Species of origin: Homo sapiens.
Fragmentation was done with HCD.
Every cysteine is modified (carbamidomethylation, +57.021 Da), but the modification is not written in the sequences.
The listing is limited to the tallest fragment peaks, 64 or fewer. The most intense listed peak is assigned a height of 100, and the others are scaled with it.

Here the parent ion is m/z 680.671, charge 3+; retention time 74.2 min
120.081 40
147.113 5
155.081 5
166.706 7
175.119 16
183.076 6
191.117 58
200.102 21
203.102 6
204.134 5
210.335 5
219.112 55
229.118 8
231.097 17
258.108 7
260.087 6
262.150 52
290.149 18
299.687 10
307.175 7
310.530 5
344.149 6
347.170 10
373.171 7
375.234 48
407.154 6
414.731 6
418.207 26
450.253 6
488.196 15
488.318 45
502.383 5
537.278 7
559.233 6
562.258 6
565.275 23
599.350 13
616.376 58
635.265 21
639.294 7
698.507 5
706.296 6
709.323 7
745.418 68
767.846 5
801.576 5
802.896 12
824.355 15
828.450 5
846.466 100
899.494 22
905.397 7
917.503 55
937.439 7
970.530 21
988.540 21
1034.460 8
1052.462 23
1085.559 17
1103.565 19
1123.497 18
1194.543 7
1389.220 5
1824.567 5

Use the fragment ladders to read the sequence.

From precursor m/z 680.671 and charge 3+, the neutral mass comes to 2038.991 Da.

The y ladder begins at 19.018 (water plus a proton) and is read from the C-terminus:
y1 175.119: +156.101 = R
y2 262.150: +87.031 = S
y3 375.234: +113.084 = L/I
y4 488.318: +113.084 = L/I
y5 616.376: +128.058 = Q
y6 745.418: +129.042 = a mass that would fit E
y7 846.466: +101.048 = T
y8 917.503: +71.037 = A
y9 988.540: +71.037 = A
y10 1103.565: +115.025 = D
MH+ minus the last y ion: 936.43 = residues left unassigned

We read the b series from the N-terminus, starting from a proton (1.007):
b2 219.112: +218.105 = a gap, perhaps A + F
b3 290.149: +71.037 = A
b4 418.207: +128.058 = Q
b5 565.275: +147.068 = F
b7 709.323: +144.048 = a gap, perhaps G + S
b8 824.355: +115.032 = D
b9 937.439: +113.084 = L/I
b10 1052.462: +115.023 = D
b11 1123.497: +71.035 = A
b12 1194.543: +71.046 = A

Together the steps give <218.105>AQF<144.048>DLDAAT<129.042>QLLSR, with each open stretch written as its mass. Read L as L or I.

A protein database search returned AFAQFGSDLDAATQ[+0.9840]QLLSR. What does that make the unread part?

218.105 = AF (calculated 218.106)
144.048 = GS (calculated 144.053)
129.042 = Q[+0.9840] (calculated 129.043)
Peptide mass: 2038.996 Da (calculated).

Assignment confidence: very high, 99%
Marked peaks: imm. F (120.081); y1 (175.119); a2 (191.117); int AQ (200.102); int TQ[+0.9840]-CO (203.102); b2 (219.112); int DL (229.118); int TQ[+0.9840] (231.097); int Q[+0.9840]Q (258.108); int GSD (260.087); y2 (262.150); b3 (290.149); y5-H2O^2 (299.687); int FAQ (347.170); int GSDL (373.171); y3 (375.234); int FGSD (407.154); y7-H2O^2 (414.731); b4 (418.207); y8-H2O^2 (450.253); y4 (488.318); a5 (537.278); b5 (565.275); y5-NH3 (599.350); y5 (616.376); b7 (709.323); y6 (745.418); y15-H2O^2 (802.896); b8 (824.355); y7-H2O (828.450); y7 (846.466); y8-H2O (899.494); y8 (917.503); b9 (937.439); y9-H2O (970.530); y9 (988.540); b10-H2O (1034.460); b10 (1052.462); y10-H2O (1085.559); y10 (1103.565); b11 (1123.497); b12 (1194.543)